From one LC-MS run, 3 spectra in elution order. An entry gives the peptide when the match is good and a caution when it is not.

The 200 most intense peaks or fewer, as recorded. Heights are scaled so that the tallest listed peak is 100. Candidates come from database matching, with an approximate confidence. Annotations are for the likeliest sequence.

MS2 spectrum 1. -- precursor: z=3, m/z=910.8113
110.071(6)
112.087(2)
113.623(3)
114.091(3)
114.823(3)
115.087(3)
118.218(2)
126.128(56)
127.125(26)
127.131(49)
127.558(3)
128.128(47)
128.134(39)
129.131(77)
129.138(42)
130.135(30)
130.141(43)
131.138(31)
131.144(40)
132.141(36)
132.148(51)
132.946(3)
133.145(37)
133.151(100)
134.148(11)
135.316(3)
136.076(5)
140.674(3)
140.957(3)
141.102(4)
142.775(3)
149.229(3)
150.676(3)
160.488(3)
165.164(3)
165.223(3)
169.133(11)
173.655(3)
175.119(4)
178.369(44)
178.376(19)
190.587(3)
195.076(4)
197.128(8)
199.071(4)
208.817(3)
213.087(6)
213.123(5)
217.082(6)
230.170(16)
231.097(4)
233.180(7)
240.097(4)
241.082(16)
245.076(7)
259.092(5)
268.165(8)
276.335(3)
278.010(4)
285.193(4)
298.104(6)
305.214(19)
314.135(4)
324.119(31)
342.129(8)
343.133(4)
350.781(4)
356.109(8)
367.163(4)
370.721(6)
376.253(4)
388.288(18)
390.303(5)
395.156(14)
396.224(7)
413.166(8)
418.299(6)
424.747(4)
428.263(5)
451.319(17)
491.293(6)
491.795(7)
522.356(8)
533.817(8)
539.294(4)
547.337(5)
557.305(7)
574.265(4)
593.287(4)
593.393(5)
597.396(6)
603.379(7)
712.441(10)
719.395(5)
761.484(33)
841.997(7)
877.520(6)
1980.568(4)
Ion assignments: y(1) +K[TMTpro] at 451.32, y(2) +A at 522.36, y(3) +A at 593.39, y(5) +PA at 761.48, y(6)^2+ +K[TMTpro] at 597.40, y(8)^2+ +TE at 712.44, y(11)^2+ +STA at 842.00, y(12)^2+ +A at 877.52, b(2) +[Acetyl]-SE at 259.09, b(2)-H2O at 241.08, b(3)-H3PO4 at 342.13, b(4)-H3PO4 at 413.17, a(2) at 231.10, int. APV at 268.17, int. PVAQ at 396.22, whole tag at 305.21, reporter ion at 126.13, reporter ion at 127.13, reporter ion at 127.13, reporter ion at 128.13, reporter ion at 128.13, reporter ion at 129.13, reporter ion at 129.14, reporter ion at 130.14, reporter ion at 130.14, reporter ion at 131.14, reporter ion at 131.14, reporter ion at 132.14, reporter ion at 132.15, reporter ion at 133.15, reporter ion at 133.15, reporter ion at 134.15
Ranking:
1. [Acetyl]-SET[Phospho]APVAQAASTATEK[TMTpro]PAAAK[TMTpro] | 90%
2. [Acetyl]-S[Phospho]ETAPVAQAASTATEK[TMTpro]PAAAK[TMTpro] | 10%
Elemental formula: C102[13C]14H195N26[15N]4O42P
Mass error: -0.5 ppm
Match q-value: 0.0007
From protein: Histone H1.1 (H1-1, P43275)
Taxon: Mus musculus
Order not shown by the fragments: S1-E2, T3-A9, S11-A13, T14-E15, P17-A18

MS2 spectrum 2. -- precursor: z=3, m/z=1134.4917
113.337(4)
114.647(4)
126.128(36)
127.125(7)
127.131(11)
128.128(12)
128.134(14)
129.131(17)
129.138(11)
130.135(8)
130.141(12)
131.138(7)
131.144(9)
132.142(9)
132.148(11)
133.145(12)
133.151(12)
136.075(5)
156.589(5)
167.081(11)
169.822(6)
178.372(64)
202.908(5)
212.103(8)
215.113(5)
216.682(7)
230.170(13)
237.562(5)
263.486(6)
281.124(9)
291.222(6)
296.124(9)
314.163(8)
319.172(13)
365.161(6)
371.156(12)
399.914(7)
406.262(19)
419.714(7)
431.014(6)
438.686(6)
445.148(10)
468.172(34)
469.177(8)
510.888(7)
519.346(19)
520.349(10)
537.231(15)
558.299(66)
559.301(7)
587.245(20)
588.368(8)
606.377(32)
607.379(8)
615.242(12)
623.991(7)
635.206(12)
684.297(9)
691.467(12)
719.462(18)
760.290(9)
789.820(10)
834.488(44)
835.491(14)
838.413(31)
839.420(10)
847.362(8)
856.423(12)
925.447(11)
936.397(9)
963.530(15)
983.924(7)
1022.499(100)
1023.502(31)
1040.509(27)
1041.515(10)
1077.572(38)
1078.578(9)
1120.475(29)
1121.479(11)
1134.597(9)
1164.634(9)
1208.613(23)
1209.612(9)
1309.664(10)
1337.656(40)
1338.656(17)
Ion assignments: y(3) +GSR at 319.17, y(6) +PAA at 558.30, y(9) +PNS[Phospho] at 936.40, y(11) +PS at 1120.48, b(1) +[TMTpro]-T at 406.26, b(2) +I at 519.35, b(3) +S at 606.38, b(4) +I at 719.46, b(5) +D at 834.49, b(6) +E at 963.53, b(7) +N at 1077.57, b(8) +M at 1208.61, b(9) +E at 1337.66, y(7)-H3PO4^2+ at 314.16, y(9)-H3PO4 at 838.41, y(9)-H3PO4^2+ at 419.71, y(10)-H3PO4 at 925.45, y(11)-H3PO4 at 1022.50, y(19)-H3PO4^2+ at 983.92, b(3)-H2O at 588.37, a(4) at 691.47, a(9) at 1309.66, int. PN at 212.10, int. PTGD at 371.16, int. PS[Phospho]PTGD at 635.21, immonium Y at 136.08, reporter ion at 126.13, reporter ion at 127.13, reporter ion at 127.13, reporter ion at 128.13, reporter ion at 128.13, reporter ion at 129.13, reporter ion at 129.14, reporter ion at 130.14, reporter ion at 130.14, reporter ion at 131.14, reporter ion at 131.14, reporter ion at 132.14, reporter ion at 132.15, reporter ion at 133.15, reporter ion at 133.15, b(2) iso1 at 520.35, y(6) iso1 at 559.30, b(3) iso1 at 607.38, b(5) iso1 at 835.49, y(9)-H3PO4 iso1 at 839.42, y(11)-H3PO4 iso1 at 1023.50, b(7) iso1 at 1078.58, y(11) iso1 at 1121.48, b(8) iso1 at 1209.61, b(9) iso1 at 1338.66
Ranking:
1. [TMTpro]-TISIDENMEPS[Phospho]PTGDFYPSPNS[Phospho]PAAGSR | 70%
2. [TMTpro]-TISIDENMEPS[Phospho]PTGDFYPS[Phospho]PNSPAAGSR | 10%
3. [TMTpro]-TISIDENMEPSPT[Phospho]GDFYPSPNS[Phospho]PAAGSR | 10%
4. [TMTpro]-TISIDENMEPSPTGDFY[Phospho]PSPNS[Phospho]PAAGSR | 5%

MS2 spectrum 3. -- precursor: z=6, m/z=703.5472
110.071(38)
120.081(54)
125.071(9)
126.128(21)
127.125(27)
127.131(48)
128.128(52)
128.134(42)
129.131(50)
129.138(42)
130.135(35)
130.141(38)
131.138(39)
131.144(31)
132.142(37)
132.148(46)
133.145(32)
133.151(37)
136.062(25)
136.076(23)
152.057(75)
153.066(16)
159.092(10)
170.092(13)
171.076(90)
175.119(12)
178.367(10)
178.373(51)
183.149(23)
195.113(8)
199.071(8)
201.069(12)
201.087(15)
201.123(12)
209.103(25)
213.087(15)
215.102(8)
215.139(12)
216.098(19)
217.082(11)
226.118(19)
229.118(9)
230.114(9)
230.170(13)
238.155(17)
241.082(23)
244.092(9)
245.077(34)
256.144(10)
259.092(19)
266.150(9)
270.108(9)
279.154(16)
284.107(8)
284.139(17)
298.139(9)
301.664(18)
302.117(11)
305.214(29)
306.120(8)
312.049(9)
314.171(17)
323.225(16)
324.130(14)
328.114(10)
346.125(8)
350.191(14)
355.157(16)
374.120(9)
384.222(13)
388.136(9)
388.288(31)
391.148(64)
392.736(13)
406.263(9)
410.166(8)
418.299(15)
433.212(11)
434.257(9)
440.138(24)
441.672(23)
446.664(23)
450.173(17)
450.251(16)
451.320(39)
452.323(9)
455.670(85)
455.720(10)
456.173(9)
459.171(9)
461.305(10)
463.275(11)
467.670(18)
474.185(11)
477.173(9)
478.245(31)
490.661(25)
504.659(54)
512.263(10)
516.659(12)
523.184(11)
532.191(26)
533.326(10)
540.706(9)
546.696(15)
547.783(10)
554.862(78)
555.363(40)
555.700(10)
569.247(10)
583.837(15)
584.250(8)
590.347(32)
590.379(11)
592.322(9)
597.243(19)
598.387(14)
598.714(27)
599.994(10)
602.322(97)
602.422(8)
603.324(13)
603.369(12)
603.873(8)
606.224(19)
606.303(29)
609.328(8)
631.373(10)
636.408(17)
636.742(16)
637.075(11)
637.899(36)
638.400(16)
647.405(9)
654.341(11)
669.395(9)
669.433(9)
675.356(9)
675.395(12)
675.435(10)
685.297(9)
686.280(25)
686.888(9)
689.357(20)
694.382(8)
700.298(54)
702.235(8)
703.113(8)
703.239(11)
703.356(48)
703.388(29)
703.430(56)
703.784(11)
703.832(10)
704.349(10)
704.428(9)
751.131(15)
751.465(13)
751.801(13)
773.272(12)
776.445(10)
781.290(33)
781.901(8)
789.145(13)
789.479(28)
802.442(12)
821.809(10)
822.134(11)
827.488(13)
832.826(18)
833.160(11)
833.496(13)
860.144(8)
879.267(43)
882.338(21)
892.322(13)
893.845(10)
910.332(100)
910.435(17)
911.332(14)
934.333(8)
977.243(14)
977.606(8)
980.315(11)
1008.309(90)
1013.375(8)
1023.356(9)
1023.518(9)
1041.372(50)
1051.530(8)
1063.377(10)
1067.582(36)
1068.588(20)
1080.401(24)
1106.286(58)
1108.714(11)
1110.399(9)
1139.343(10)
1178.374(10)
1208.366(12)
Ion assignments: y(1) +R at 175.12, y(7) at 1108.71, y(7)^2+ at 554.86, y(9)^2+ +PS[Phospho] at 686.89, y(11)^3+ +SK[TMTpro] at 631.37, y(17)^3+ at 821.81, b(3) +[TMTpro]-NS[Phospho]N at 700.30, b(5) +PI at 910.44, b(6) +I at 1023.52, y(9)-H3PO4^2+ at 637.90, b(3)-H3PO4 at 602.32, whole tag at 305.21, reporter ion at 126.13, reporter ion at 127.13, reporter ion at 127.13, reporter ion at 128.13, reporter ion at 128.13, reporter ion at 129.13, reporter ion at 129.14, reporter ion at 130.14, reporter ion at 130.14, reporter ion at 131.14, reporter ion at 131.14, reporter ion at 132.14, reporter ion at 132.15, reporter ion at 133.15, reporter ion at 133.15, y(7)^2+ iso1 at 555.36, b(3)-H3PO4 iso1 at 603.32, y(9)-H3PO4^2+ iso1 at 638.40
Ranking:
1. [TMTpro]-NS[Phospho]NPIIAELSQAMNSGTVLSK[TMTpro]PS[Phospho]PPLPPK[TMTpro]R | 50%

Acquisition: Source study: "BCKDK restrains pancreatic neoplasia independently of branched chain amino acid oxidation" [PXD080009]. Sample origin: Mus musculus. Recorded for this sample: material: pancreas tissue; extract: phosphopeptide enrichment (Fe-NTA). Protein digestion was performed with trypsin. The instrument in this experiment was Orbitrap Fusion Lumos; ions were fragmented by HCD.